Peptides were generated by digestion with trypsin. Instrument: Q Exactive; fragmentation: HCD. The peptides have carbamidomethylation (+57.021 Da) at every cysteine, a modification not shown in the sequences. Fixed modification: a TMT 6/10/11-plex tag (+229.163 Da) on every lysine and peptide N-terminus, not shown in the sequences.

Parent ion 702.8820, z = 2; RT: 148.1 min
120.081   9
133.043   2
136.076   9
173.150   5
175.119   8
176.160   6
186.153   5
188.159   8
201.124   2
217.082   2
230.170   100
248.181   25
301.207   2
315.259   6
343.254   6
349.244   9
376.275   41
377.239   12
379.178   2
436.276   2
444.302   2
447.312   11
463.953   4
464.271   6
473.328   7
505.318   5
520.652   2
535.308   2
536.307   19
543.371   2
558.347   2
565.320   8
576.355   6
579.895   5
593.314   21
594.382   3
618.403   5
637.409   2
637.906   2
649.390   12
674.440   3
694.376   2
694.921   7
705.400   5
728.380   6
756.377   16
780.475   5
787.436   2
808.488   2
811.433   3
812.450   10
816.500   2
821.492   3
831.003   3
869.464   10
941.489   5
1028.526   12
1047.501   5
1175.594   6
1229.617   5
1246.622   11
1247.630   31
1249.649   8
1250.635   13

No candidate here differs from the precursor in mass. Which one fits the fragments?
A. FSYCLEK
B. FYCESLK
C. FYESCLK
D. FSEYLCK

D.

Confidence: firm, 99%
Marked peaks: 230.170 intact tag, 376.275 y1, 593.314 b3, 536.307 y2, 756.377 b4, 377.239 b1, 1028.526 y6, 649.390 y3, 812.450 y4, 869.464 b5, 136.076 imm(Y), 120.081 imm(F), 349.244 a1, 565.320 a3, 464.271 b2, 728.380 a4, 941.489 y5, 133.043 imm(C(cam)), 694.376 parent-NH3^2, 436.276 a2